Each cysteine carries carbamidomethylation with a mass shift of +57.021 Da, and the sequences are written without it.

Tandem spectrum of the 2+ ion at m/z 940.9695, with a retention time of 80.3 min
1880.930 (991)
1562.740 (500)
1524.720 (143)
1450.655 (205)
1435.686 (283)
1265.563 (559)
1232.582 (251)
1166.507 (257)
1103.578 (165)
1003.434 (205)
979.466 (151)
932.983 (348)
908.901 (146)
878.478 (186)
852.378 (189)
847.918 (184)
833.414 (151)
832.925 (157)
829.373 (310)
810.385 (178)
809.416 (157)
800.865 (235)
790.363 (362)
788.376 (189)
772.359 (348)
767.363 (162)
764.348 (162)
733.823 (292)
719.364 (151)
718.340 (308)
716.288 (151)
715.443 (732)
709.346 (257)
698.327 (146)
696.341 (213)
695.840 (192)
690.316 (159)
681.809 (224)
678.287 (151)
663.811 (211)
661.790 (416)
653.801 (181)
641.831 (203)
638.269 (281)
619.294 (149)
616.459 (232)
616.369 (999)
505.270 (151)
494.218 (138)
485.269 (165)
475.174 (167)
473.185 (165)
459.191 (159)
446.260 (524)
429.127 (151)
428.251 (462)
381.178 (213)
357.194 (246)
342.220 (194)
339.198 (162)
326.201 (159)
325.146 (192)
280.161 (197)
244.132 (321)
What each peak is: y5+ 446.26, y7+ 616.37, y8+ 715.44, b2+ 244.13, b6+ 716.29, b7+ 829.37, b9+ 1003.43, b10+ 1166.51, b11+ 1265.56, b12++ 661.79, b13+ 1435.69, b13++ 718.34, b15++ 790.36, y5-H2O+ 428.25, b13-H2O++ 709.35, parent+ 1880.93, internal KPM 357.19
Hits:
1. DKPMDELSSYVGISGLGL (99%)
Modifications: none
Elemental formula: C82H133N19O29S
Precursor error: +0.4 ppm
Matched intensity: 45%
Bonds covered: 9 of 17
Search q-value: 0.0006
Protein match: Outer membrane protein beta-barrel domain-containing protein (BKM63_07515, A0A1J7CAI1)
Taxon: Flavobacterium johnsoniae
Precursor neutral mass: 1879.924 Da
Specificity: one end was not made by the enzyme
Stretches of unproven order: D1-K2, P3-E6, S14-G15, L16-L18

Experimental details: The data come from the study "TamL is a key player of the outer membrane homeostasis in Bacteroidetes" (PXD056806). Derived from Flavobacterium johnsoniae. The study asks what the TamA-like lipoprotein TamL does in the Bacteroidota Flavobacterium johnsoniae, using an IPTG-controlled TamL depletion strain. Cells were grown with IPTG (TamL expressed) or without it (TamL depleted), and outer membrane fractions and outer membrane vesicles were compared by label-free proteomics, with lipidomics and pull-downs as further analyses. Experimental condition: medium: CYE medium. The proteins were cleaved with trypsin. These spectra were measured on timsTOF Pro.